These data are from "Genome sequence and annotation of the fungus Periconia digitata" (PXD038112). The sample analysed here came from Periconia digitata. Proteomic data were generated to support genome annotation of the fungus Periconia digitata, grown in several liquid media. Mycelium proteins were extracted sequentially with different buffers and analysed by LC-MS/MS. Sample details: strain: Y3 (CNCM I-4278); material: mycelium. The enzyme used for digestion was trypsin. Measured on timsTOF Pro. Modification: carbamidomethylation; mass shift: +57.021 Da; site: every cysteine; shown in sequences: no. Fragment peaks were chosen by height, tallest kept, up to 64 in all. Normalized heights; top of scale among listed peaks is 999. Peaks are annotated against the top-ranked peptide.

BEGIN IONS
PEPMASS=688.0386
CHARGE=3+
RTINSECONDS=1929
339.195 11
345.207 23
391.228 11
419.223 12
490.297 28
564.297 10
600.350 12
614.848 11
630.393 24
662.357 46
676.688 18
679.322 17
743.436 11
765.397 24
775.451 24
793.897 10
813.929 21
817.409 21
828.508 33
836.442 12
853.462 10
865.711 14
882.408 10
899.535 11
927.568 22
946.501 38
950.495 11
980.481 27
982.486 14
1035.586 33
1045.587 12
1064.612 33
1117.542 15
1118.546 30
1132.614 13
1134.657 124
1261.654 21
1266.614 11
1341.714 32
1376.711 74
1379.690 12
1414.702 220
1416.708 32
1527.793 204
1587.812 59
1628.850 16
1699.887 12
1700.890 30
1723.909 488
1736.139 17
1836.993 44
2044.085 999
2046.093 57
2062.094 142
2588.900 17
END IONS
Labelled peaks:
339.20,b3
345.21,y3
419.22,b4-NH3
630.39,b6-H2O
765.40,b14-H2O++
793.90,b15-H2O++
813.93,y15++
817.41,y8
853.46,y16-H2O++
927.57,b9-H2O
980.48,y9
1064.61,b10-H2O
1117.54,y10
1341.71,b12-H2O
1414.70,y13
1527.79,y14
1587.81,b15-NH3
1699.89,b16-H2O
1700.89,b16-NH3
1723.91,y16
1836.99,y17
2062.09,parent
Potential peptides:
  QPIPVLPTVHYNMGGIPTK - 0.99
Modifications: none
Elemental formula: C95H152N24O25S
Calculated monoisotopic mass: 2061.1081 Da
Precursor mass error: -6.9 ppm
Intensity explained: 45%
Backbone bonds with an ion: 9 of 18
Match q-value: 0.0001
Taxon: Periconia digitata
Order not shown by the fragments: Q1-P2, P7-V9, N12-I16, P17-K19